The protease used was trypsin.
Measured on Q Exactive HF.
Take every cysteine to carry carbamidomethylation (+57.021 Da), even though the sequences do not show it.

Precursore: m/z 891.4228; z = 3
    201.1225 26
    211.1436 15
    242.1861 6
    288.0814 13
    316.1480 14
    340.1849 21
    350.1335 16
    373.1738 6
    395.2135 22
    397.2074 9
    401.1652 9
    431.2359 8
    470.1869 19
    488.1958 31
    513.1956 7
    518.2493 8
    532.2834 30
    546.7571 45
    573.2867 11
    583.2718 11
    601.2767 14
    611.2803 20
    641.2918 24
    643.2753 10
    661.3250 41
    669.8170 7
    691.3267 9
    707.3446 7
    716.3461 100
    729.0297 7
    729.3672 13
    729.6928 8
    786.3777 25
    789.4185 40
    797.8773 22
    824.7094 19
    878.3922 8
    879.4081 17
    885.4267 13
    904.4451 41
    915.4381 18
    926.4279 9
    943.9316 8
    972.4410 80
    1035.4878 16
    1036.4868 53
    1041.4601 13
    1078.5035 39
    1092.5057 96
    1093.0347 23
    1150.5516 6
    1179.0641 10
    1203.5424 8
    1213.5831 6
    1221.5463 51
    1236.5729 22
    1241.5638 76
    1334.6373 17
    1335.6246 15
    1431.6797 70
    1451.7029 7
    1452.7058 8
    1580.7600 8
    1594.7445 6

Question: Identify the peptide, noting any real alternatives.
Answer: SLDGDLKGEYYPLEGMDKETQQR
Certainty: almost certain
Other possibilities: none found

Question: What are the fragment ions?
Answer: 431.2359: y3; 532.2834: y4; 661.3250: y5; 789.4185: y6; 395.2135: y6^2; 904.4451: y7; 1035.4878: y8; 518.2493: y8^2; 1092.5057: y9; 546.7571: y9^2; 1221.5463: y10; 611.2803: y10^2; 1334.6373: y11; 1431.6797: y12; 716.3461: y12^2; 1594.7445: y13; 797.8773: y13^2; 879.4081: y14^2; 943.9316: y15^2; 972.4410: y16^2; 1036.4868: y17^2; 1093.0347: y18^2; 1150.5516: y19^2; 1179.0641: y20^2; 1236.5729: y21^2; 824.7094: y21^3; 201.1225: b2; 316.1480: b3; 373.1738: b4; 488.1958: b5; 601.2767: b6; 729.3672: b7; 915.4381: b9; 1078.5035: b10; 1241.5638: b11; 669.8170: b12^2; 1451.7029: b13; 1580.7600: b14; 1203.5424: y10-H2O; 707.3446: y12-H2O^2; 470.1869: b5-H2O; 583.2718: b6-H2O; 573.2867: a6; 885.4267: precursor-H2O^3; 211.1436: internal PL; 242.1861: internal LK; 288.0814: internal DGD; 340.1849: internal PLE; 350.1335: internal GEY; 397.2074: internal PLEG; 401.1652: internal LDGD; 513.1956: internal GEYY; 643.2753: internal PLEGMD; 1452.7058: b13+i